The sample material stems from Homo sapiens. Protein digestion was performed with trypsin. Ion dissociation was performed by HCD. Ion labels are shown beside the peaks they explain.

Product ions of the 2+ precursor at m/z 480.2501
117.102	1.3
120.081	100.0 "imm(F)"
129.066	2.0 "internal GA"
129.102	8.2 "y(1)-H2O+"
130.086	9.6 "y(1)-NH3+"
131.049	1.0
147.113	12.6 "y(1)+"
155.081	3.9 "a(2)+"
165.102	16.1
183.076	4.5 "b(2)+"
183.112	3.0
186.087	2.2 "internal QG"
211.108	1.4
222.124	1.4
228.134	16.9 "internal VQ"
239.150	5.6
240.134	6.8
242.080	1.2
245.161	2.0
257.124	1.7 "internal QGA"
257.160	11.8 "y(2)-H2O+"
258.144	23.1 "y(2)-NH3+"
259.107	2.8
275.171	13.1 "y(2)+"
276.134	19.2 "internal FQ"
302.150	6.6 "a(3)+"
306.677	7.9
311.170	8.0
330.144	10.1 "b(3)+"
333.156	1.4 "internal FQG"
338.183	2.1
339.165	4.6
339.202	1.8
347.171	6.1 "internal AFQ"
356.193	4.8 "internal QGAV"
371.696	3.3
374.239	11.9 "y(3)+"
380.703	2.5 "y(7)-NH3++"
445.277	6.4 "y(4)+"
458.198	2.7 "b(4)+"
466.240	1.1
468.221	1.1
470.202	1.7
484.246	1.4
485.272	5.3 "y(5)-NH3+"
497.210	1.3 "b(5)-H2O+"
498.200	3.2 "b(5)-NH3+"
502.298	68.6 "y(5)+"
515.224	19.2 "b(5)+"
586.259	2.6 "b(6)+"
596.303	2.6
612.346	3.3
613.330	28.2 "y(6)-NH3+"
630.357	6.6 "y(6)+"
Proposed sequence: (pyro)-QAFQGAVQK
Conf.: high
Modifications: cyclisation to pyroglutamate on the N-terminus
Precursor mass error: -1.6 ppm
Share of listed intensity explained: 84%
Cleavages seen: 7 of 8
Protein match: Tumor necrosis factor ligand superfamily member 11 (TNFSF11, O14788)
Residues: 121-129